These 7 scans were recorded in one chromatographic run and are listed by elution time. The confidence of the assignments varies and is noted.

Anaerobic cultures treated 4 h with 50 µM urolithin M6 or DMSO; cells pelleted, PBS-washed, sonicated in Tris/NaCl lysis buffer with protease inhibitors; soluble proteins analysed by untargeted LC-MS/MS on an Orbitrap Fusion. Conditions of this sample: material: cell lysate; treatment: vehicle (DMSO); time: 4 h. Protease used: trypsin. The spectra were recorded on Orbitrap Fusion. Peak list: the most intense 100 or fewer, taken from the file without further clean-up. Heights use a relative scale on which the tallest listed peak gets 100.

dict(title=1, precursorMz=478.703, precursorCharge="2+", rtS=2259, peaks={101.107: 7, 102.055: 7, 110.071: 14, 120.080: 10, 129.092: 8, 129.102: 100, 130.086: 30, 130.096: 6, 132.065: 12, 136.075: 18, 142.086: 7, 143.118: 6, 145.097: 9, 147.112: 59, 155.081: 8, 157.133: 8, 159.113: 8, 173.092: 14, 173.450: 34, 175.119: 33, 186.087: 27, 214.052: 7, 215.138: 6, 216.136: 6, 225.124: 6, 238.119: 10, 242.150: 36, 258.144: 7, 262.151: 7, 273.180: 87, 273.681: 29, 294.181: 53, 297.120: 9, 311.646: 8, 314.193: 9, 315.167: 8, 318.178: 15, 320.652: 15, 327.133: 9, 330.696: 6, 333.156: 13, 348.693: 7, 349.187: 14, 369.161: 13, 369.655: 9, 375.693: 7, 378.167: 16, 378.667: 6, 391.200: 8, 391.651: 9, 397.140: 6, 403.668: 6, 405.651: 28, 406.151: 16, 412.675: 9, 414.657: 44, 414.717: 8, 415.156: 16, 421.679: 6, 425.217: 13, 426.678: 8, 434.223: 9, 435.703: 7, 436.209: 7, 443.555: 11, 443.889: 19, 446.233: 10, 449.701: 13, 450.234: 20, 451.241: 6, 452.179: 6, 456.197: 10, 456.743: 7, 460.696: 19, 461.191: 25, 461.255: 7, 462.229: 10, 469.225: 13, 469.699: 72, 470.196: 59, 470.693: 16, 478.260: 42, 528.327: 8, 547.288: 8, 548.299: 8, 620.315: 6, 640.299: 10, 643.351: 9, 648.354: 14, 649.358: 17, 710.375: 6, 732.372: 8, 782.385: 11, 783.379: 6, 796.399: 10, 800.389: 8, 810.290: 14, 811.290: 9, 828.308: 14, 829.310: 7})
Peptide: not identified
Precursor neutral mass: 955.391 Da

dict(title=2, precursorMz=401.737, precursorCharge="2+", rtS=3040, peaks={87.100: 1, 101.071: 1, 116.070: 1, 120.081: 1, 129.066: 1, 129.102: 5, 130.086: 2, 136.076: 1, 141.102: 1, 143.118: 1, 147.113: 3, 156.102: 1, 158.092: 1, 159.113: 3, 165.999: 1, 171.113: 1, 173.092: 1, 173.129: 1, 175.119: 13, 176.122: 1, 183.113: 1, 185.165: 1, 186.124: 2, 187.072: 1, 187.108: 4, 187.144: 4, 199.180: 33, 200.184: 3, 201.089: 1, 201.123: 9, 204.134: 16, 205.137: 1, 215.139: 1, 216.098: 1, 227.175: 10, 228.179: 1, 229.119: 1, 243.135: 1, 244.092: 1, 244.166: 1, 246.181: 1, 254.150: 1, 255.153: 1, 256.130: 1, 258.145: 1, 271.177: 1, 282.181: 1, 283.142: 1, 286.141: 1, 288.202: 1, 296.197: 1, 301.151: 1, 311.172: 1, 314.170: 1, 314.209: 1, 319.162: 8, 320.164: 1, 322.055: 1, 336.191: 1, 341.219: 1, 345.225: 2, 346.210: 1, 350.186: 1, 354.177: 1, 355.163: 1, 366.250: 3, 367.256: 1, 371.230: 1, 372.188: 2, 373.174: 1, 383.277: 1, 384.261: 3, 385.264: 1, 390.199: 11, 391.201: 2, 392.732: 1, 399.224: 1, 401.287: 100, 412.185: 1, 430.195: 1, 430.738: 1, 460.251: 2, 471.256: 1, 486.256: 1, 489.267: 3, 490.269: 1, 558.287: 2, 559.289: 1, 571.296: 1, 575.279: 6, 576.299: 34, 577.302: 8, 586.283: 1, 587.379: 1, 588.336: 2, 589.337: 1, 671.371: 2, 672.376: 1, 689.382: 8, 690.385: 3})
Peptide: ILSVADGK, probability 98%
Formula: C35H63N9O12
Theoretical neutral mass: 801.4596 Da
Backbone bonds with an ion: 7 of 7
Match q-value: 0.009
Species: [Clostridium] asparagiforme
Precursor neutral mass: 801.459 Da
Stretches of unproven order: none
Assigned peaks: 129.10 y1-H2O, 130.09 y1-NH3, 143.12 int. VA-CO, 147.11 y1, 171.11 int. VA, 173.13 int. LS-CO, 183.11 int. LS-H2O, 186.12 y2-H2O, 187.07 int. AD, 187.11 y2-NH3, 199.18 a2, 200.18 a2 13C, 201.12 int. LS, 204.13 y2, 205.14 y2 13C, 227.18 b2, 228.18 b2 13C, 244.09 int. ADG, 258.15 int. SVA, 286.14 int. VAD, 296.20 b3-H2O, 301.15 y3-H2O, 314.21 b3, 319.16 y3, 320.16 y3 13C, 336.19 y7-H2O++, 371.23 int. LSVA, 372.19 y4-H2O, 373.17 y4-NH3, 390.20 y4, 391.20 y4 13C, 392.73 precursor-H2O++, 471.26 y5-H2O, 489.27 y5, 490.27 y5 13C, 558.29 y6-H2O, 559.29 y6-H2O 13C, 576.30 y6, 577.30 y6 13C, 671.37 y7-H2O, 672.38 y7-H2O 13C, 689.38 y7, 690.39 y7 13C

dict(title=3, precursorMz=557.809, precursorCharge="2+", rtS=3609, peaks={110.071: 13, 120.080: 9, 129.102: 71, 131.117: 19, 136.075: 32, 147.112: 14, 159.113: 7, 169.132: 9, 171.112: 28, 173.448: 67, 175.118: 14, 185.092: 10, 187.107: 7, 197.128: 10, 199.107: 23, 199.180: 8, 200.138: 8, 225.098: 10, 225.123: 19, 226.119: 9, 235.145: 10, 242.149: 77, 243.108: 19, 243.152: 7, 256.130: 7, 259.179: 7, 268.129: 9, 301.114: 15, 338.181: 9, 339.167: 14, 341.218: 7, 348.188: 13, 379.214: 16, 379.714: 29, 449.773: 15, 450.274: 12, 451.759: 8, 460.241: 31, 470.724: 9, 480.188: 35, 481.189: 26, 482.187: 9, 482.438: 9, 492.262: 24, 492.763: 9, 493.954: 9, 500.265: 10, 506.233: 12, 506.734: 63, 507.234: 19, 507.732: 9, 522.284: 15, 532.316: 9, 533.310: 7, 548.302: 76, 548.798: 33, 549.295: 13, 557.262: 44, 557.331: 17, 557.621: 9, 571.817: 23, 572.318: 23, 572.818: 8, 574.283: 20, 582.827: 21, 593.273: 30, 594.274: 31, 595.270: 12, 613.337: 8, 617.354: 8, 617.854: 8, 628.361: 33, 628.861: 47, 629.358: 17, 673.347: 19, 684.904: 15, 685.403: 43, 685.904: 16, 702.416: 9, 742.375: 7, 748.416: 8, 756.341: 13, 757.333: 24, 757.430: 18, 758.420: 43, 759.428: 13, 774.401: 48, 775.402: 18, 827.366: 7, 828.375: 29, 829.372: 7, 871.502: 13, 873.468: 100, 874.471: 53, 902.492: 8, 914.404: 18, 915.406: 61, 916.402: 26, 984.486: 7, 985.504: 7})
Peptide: IQVTVNPTDK, probability 95%
Formula: C48H83N13O17
Theoretical neutral mass: 1113.6030 Da
Backbone bonds with an ion: 6 of 9
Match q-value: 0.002
Precursor neutral mass: 1113.603 Da
Stretches of unproven order: I1-Q2, P7-D9
Assigned peaks: 129.10 y1-H2O, 147.11 y1, 225.12 b2-NH3, 242.15 b2, 243.15 b2 13C, 341.22 b3, 460.24 y4, 492.26 y9-H2O++, 492.76 y9-H2O++ 13C, 574.28 y5, 673.35 y6, 774.40 y7, 775.40 y7 13C, 873.47 y8, 874.47 y8 13C

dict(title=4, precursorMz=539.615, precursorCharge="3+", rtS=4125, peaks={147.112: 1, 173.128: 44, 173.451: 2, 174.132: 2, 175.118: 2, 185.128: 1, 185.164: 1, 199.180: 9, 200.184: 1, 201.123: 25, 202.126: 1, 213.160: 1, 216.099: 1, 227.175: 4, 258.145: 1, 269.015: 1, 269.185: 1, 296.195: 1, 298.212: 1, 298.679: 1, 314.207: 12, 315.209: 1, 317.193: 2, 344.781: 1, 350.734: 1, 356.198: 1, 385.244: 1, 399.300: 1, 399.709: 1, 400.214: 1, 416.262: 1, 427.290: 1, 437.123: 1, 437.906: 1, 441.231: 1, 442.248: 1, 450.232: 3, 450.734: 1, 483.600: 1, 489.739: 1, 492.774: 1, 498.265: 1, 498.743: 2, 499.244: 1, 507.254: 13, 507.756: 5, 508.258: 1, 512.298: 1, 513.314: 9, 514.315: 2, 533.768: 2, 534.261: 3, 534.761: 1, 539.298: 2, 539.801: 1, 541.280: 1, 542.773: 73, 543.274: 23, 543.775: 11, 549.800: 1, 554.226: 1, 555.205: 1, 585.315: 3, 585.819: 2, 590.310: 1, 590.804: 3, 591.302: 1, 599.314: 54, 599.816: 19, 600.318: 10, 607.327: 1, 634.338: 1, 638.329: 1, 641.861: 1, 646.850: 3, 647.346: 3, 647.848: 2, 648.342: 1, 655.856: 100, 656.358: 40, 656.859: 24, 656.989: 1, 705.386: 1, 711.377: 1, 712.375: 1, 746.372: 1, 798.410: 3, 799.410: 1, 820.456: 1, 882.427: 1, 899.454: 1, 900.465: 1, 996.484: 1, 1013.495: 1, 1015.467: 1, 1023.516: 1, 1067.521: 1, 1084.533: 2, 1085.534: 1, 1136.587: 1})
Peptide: unidentified
Precursor neutral mass: 1615.823 Da

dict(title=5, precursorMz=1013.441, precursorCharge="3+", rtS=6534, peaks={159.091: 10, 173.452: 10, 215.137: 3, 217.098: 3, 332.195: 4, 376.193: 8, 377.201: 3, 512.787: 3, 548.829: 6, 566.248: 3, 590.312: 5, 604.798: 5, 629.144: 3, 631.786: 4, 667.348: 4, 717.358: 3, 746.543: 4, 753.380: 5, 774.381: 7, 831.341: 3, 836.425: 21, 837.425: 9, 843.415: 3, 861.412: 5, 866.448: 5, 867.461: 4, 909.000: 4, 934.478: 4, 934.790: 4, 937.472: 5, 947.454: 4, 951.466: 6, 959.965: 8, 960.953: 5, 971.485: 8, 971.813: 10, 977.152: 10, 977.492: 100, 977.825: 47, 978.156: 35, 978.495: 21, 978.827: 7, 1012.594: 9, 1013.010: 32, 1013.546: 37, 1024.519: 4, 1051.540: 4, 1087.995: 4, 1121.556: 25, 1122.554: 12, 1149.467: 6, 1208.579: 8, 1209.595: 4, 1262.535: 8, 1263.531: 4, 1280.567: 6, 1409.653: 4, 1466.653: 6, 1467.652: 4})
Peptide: unknown
Precursor neutral mass: 3037.301 Da

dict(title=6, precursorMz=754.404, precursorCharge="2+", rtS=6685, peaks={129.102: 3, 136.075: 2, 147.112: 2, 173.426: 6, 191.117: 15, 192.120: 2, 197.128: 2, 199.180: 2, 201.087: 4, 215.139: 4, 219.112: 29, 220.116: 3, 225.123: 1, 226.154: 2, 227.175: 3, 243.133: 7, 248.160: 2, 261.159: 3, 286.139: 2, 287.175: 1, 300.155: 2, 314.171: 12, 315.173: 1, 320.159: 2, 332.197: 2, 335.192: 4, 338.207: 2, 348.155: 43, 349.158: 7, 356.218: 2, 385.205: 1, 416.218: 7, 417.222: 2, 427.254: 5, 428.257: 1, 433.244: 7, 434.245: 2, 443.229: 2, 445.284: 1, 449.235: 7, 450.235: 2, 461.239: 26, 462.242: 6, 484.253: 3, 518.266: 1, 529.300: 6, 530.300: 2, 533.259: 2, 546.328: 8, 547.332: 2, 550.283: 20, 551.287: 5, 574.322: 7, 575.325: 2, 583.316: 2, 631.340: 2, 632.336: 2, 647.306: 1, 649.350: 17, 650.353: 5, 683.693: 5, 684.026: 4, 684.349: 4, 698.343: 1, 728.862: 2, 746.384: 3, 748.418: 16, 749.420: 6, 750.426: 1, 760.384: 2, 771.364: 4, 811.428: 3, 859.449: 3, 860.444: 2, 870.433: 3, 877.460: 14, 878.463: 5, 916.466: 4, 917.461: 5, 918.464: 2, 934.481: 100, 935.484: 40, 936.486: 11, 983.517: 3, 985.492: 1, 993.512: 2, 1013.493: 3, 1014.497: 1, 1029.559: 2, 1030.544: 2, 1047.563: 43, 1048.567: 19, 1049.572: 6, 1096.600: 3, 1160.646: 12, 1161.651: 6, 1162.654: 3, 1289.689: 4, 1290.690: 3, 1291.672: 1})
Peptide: unknown
Precursor neutral mass: 1506.793 Da

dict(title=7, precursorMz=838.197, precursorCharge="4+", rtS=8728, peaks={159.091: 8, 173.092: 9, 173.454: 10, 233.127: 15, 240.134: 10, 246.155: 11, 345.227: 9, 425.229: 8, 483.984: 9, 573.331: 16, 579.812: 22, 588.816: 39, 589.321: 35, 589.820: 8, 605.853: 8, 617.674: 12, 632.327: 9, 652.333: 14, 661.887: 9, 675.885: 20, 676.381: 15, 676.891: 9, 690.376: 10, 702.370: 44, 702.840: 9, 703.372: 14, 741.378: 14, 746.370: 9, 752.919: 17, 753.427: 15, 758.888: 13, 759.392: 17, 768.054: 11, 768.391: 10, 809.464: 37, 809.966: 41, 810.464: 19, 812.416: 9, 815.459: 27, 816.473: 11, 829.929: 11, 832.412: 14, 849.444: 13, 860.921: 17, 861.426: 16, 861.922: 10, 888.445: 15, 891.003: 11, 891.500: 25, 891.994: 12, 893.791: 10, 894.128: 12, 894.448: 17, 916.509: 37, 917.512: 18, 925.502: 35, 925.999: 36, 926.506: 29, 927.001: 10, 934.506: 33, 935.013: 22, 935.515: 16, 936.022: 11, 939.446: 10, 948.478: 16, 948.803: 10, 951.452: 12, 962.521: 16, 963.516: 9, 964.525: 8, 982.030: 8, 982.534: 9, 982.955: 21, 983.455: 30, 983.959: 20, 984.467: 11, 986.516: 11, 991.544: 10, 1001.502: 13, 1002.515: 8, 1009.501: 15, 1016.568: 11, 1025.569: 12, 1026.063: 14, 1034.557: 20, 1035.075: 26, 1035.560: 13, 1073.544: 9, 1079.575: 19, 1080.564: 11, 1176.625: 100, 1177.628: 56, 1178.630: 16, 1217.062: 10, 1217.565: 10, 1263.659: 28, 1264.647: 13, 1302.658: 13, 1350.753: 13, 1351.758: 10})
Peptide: unassigned
Precursor neutral mass: 3348.759 Da